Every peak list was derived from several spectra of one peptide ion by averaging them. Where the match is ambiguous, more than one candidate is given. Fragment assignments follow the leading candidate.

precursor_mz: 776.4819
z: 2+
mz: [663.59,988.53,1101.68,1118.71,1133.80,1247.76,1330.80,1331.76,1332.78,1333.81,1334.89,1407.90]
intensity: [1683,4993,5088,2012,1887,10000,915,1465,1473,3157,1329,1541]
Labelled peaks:
663.59  y3
988.53  b6
1101.68  b7
1133.80  y7
Plausible peptides:
  (itraq8)-NIEDIVLK(itraq8) - 0.98
PTMs: an iTRAQ 8-plex tag on the N-terminus and an iTRAQ 8-plex tag on K8
Chemical formula: C56[13C]14H122N16[15N]2O20
Backbone bonds with an ion: 4 of 7
Taxon: Arabidopsis thaliana

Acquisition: Sample from Arabidopsis thaliana. Dissociation method: CID. Fragment m/z values are accurate only to about 0.5.